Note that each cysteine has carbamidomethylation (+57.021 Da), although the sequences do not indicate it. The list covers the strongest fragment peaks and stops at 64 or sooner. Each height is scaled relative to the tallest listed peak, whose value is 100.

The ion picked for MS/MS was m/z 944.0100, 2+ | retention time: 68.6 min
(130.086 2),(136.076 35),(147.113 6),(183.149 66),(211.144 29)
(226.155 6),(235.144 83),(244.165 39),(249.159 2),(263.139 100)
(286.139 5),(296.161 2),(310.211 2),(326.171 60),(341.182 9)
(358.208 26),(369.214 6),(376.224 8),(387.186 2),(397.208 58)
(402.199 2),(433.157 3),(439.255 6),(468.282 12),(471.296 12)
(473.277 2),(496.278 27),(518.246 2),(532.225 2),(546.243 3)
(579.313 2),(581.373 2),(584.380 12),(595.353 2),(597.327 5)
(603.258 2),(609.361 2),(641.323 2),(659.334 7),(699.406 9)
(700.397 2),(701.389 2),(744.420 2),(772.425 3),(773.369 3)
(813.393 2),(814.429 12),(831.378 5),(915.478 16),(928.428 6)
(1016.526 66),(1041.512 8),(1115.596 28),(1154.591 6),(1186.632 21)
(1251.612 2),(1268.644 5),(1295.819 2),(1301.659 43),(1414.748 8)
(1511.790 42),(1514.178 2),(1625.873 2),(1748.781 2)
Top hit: VYLPIDAVTTDDILNPK (confidence 99%)
Molecular formula: C86H139N19O28; Precursor mass error: +0.9 ppm; Bond coverage: 15 of 16; From protein: Phosphoglycerate kinase (pgk, P56154)
Matched peaks:
130.086  y1-NH3
136.076  Imm-Y
147.113  y1
183.149  internal-LP-CO
211.144  internal-LP
226.155  y2-H2O
235.144  a2
244.165  y2
263.139  b2
286.139  internal-DAV
326.171  internal-PID
341.182  y3-NH3
358.208  y3
376.224  b3
387.186  internal-DAVT
397.208  internal-PIDA
433.157  internal-TTDD
439.255  internal-LPID
471.296  y4
473.277  b4
496.278  internal-PIDAV
584.380  y5
597.327  internal-PIDAVT
699.406  y6
701.389  b6
744.420  a7
772.425  b7
814.429  y7
915.478  y8
1016.526  y9
1115.596  y10
1186.632  y11
1301.659  y12
1414.748  y13
1511.790  y14

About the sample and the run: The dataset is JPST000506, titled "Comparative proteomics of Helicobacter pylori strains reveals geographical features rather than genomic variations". Recorded for this sample: organism: Helicobacter pylori. Proteins were cut into peptides with trypsin.